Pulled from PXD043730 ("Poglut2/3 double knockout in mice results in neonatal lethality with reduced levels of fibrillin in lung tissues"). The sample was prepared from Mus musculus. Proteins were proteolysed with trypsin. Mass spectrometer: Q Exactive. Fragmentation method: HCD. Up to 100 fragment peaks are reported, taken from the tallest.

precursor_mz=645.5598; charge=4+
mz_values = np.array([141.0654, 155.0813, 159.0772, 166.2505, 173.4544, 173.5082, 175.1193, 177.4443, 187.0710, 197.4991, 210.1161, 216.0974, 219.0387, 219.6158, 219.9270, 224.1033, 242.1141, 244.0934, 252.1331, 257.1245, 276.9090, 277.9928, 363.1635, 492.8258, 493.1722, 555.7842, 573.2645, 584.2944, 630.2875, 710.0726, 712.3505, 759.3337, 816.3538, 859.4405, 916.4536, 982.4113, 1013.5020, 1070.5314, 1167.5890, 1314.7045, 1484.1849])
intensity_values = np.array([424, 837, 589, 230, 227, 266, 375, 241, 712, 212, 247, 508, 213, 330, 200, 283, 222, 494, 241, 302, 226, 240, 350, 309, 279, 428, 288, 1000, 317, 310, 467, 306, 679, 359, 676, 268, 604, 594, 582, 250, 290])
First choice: (cam)-GESGNKGEPGSVGAQGPPGPSGEEGKR (long shot); else GESGNK(cam)GEPGSVGAQGPPGPSGEEGKR (long shot)
The doubt is over which residue is modified.
Ions assigned for the first candidate: [(175.1193, "y1"), (859.4405, "y8"), (916.4536, "y9"), (1013.5020, "y10"), (555.7842, "y11²⁺"), (1167.5890, "y12"), (584.2944, "y12²⁺"), (712.3505, "y15²⁺"), (244.0934, "b2"), (630.2875, "b6"), (816.3538, "b8"), (216.0974, "a2"), (155.0813, "internal PG"), (159.0772, "internal GE-CO"), (187.0710, "internal GE"), (224.1033, "internal PGS-H2O"), (242.1141, "internal PGS"), (257.1245, "internal GAQ")]